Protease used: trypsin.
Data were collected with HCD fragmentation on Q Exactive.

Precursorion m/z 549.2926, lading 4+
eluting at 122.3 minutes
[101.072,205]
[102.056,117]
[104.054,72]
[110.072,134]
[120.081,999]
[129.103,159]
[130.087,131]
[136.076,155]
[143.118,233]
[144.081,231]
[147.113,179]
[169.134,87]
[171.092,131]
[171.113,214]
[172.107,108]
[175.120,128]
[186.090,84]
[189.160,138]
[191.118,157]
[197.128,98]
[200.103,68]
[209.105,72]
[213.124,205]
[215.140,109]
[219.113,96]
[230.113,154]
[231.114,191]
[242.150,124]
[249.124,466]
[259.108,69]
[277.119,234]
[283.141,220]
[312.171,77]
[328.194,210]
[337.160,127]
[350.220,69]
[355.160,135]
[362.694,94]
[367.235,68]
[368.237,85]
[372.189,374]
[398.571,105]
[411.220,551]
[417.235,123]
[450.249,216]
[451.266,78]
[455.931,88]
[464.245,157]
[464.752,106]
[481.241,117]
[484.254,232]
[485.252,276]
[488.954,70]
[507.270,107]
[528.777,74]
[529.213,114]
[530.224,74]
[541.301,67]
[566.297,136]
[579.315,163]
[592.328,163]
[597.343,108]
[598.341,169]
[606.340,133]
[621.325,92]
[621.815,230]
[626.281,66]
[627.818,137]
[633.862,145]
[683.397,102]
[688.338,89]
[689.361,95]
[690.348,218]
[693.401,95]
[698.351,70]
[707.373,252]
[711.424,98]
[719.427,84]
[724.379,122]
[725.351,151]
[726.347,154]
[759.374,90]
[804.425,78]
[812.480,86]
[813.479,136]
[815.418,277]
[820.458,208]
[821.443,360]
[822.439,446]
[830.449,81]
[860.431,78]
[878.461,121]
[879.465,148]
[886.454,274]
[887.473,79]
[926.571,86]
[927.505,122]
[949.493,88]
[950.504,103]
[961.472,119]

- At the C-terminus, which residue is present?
  The residue is lysine (K).

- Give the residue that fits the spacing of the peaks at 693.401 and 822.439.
  Observed difference: 129.038. Matching residue: glutamate (E). Residue mass: 129.043.

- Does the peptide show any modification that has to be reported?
  No reportable modification.

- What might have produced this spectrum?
  IVHTIEEIQGLTTAHEQFK
Confidence in the match: 0.99
Lower-ranked matches: -

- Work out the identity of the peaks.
  immonium Q (101.072); immonium E (102.056); immonium H (110.072); immonium F (120.081); y(1)-H2O (129.103); y(1)-NH3 (130.087); y(1) (147.113); b(3) (350.220); b(4) (451.266); y(8) 2+ (481.241); y(9)-H2O 2+ (528.777); y(10) 2+ (566.297); y(11)-H2O 2+ (621.325); y(11)-NH3 2+ (621.815); y(5) (688.338); b(6) (693.401); y(6) (759.374); b(7)-H2O (804.425); b(7) (822.439); y(7) (860.431); b(16)-NH3 2+ (878.461); y(8) (961.472)

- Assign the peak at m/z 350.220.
  The peak at m/z 350.220 is the ion b(3), which here means the first 3 residues (IVH), charge 1+.

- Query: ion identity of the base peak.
  Peak at m/z 120.081, assigned immonium F: the immonium ion of phenylalanine.

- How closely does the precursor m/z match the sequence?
  Referenced to the computed m/z of 549.2930, the error is -0.8 ppm.